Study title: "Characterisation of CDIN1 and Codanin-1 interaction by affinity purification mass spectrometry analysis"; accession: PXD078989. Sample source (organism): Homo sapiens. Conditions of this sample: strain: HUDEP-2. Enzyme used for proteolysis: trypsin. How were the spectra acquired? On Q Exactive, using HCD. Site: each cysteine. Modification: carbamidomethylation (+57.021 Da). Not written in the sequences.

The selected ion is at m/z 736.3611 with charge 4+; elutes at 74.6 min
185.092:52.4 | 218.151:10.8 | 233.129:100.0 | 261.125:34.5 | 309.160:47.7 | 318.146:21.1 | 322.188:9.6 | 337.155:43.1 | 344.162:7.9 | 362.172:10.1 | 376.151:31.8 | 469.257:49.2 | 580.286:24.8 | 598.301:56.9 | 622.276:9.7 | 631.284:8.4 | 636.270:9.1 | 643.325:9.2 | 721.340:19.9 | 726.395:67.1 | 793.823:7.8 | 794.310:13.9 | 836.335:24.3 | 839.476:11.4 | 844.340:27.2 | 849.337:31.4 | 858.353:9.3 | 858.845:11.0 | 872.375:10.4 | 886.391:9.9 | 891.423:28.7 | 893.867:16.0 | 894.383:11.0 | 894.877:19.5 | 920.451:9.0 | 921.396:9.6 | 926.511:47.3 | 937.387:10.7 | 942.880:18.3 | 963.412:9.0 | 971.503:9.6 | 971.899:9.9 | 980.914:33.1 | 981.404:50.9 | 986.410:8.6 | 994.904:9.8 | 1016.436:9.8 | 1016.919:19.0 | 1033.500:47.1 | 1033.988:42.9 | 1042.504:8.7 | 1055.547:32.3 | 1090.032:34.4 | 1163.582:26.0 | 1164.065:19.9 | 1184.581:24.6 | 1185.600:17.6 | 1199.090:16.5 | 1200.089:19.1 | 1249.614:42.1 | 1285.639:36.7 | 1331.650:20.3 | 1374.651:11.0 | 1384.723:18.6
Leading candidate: SPPYTAFLGNLPYDVTEESIKEFFR with a sodium ion in place of a proton (+21.982 Da) (unlocalised) - 90%
Protein match: Eukaryotic translation initiation factor 4B (EIF4B, P23588)
Protein's organism: Homo sapiens
Neutral mass: 2941.415 Da
Explained peaks: b2 at 185.092, PY-CO internal at 233.129, PY internal at 261.125, y2 at 322.188, PYT-H2O internal at 344.162, PYT internal at 362.172, y3 at 469.257, y4-H2O at 580.286, y4 at 598.301, y10++ at 643.325, y5 at 726.395, y6 at 839.476, y14++ at 891.423, y7 at 926.511, y17++ at 1033.500, y8 at 1055.547, y18++ at 1090.032, y19++ at 1163.582, b21-H2O++ at 1164.065, y9 at 1184.581, y20++ at 1199.090, y21++ at 1249.614, y10 at 1285.639, y11 at 1384.723